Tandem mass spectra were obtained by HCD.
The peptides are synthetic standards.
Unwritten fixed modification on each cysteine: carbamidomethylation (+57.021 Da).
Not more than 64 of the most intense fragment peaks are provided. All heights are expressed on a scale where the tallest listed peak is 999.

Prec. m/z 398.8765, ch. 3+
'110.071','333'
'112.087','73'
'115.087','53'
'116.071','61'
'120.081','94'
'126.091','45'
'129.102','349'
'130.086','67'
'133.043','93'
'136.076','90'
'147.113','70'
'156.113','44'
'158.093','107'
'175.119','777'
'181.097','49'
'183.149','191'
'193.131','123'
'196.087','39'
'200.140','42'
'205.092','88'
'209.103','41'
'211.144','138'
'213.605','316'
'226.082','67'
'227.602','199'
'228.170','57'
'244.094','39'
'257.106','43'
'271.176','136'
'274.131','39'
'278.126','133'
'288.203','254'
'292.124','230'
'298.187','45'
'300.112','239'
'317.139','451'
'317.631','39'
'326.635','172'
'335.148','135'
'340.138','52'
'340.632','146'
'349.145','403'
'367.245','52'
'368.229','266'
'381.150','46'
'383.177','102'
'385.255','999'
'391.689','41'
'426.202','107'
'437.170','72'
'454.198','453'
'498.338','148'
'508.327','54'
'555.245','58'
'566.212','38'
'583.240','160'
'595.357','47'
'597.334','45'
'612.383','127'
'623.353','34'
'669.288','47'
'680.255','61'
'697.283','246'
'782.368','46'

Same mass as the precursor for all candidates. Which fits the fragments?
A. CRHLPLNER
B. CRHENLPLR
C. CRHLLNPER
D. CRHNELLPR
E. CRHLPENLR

Candidate B. Totals of matched b and y ions: 4 for A, 13 for B, 4 for C, 9 for D and 5 for E.

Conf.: very strong
Fragment matches:
* 175.119 = y1
* 288.203 = y2
* 385.255 = y3
* 193.131 = y3^2
* 498.338 = y4
* 612.383 = y5
* 317.139 = b2
* 454.198 = b3
* 227.602 = b3^2
* 583.240 = b4
* 292.124 = b4^2
* 697.283 = b5
* 349.145 = b5^2
* 158.093 = y1-NH3
* 271.176 = y2-NH3
* 367.245 = y3-H2O
* 368.229 = y3-NH3
* 595.357 = y5-NH3
* 300.112 = b2-NH3
* 437.170 = b3-NH3
* 566.212 = b4-NH3
* 680.255 = b5-NH3
* 340.138 = b5-H2O^2
* 340.632 = b5-NH3^2
* 133.043 = a1
* 426.202 = a3
* 555.245 = a4
* 669.288 = a5
* 183.149 = internal-LP-CO
* 211.144 = internal-LP
* 226.082 = internal-EN-H2O
* 244.094 = internal-EN
* 381.150 = internal-HEN
* 110.071 = Imm-H
* 112.087 = Imm-R-NH3